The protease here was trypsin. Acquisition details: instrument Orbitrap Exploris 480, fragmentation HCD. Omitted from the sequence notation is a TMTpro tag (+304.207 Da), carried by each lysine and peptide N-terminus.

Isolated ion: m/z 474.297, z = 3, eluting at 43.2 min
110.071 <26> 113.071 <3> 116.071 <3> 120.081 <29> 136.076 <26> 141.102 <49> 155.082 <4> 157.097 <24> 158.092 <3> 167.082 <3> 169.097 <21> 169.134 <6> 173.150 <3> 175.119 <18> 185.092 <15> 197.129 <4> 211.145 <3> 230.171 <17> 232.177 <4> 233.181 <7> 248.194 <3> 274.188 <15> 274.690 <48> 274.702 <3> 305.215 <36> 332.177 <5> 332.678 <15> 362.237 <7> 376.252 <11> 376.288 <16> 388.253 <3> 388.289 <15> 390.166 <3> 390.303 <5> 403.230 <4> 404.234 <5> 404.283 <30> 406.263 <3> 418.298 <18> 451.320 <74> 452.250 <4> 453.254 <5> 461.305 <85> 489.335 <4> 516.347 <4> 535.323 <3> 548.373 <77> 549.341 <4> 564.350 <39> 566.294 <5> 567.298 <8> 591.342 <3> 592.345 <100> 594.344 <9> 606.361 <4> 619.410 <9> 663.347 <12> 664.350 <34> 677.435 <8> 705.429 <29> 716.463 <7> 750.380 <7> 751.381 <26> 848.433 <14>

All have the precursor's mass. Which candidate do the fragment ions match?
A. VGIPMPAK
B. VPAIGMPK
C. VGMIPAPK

VGMIPAPK (C).

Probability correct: 99%
Annotated peaks: 451.320 y1; 548.373 y2; 274.690 y2²⁺; 619.410 y3; 716.463 y4; 404.283 b1; 461.305 b2; 592.345 b3; 705.429 b4; 376.288 a1; 564.350 a3; 677.435 a4; 141.102 internal PA-CO; 169.097 internal PA; 211.145 internal IP; 305.215 cleaved tag